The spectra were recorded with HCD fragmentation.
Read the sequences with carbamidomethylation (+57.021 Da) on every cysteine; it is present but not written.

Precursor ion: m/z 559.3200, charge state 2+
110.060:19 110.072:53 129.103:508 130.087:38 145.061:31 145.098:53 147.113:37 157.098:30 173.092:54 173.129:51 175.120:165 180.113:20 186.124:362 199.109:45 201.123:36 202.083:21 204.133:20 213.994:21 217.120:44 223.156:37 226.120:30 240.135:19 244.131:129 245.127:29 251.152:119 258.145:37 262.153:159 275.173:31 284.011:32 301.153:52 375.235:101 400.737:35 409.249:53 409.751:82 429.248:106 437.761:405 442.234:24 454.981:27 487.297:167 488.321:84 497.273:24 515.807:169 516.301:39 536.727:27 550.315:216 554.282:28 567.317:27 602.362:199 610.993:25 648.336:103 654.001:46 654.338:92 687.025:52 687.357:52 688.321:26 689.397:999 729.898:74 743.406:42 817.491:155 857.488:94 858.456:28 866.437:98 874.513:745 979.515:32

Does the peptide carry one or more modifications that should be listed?
Negative.

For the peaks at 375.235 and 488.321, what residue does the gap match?
It works out to 113.086, which fits leucine or isoleucine (L/I) (residue mass 113.084).

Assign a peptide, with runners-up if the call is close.
SGVGKSNLLSR (prob. 99%)

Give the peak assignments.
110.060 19 unknown
110.072 53 unknown
129.103 508 internal GV-28
130.087 38 unknown
145.061 31 b2
145.098 53 unknown
147.113 37 unknown
157.098 30 internal GV
173.092 54 unknown
173.129 51 internal LS-28
175.120 165 y1
180.113 20 unknown
186.124 362 internal GK
199.109 45 unknown
201.123 36 internal LS
202.083 21 internal SN
204.133 20 unknown
213.994 21 unknown
217.120 44 unknown
223.156 37 unknown
226.120 30 b3-18
240.135 19 unknown
244.131 129 b3
245.127 29 y2-17
251.152 119 unknown
258.145 37 unknown
262.153 159 y2
275.173 31 unknown
284.011 32 unknown
301.153 52 b4
375.235 101 y3
400.737 35 y7-17^2+
409.249 53 y7^2+
409.751 82 unknown
429.248 106 b5
437.761 405 y8^2+
442.234 24 unknown
454.981 27 unknown
487.297 167 y9^2+
488.321 84 y4
497.273 24 unknown
515.807 169 y10^2+
516.301 39 unknown
536.727 27 unknown
550.315 216 precursor-18^2+
554.282 28 unknown
567.317 27 unknown
602.362 199 y5
610.993 25 unknown
648.336 103 unknown
654.001 46 unknown
654.338 92 unknown
687.025 52 unknown
687.357 52 unknown
688.321 26 unknown
689.397 999 y6
729.898 74 unknown
743.406 42 b8
817.491 155 y7
857.488 94 y8-17
858.456 28 unknown
866.437 98 unknown
874.513 745 y8
979.515 32 unknown

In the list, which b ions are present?
b2, b3, b4, b5 and b8.

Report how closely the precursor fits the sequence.
The calculated value is m/z 559.3198, and the resulting error is +0.3 ppm.

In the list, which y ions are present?
y1, y2, y3, y4, y5, y6, y7, y8, y9 and y10.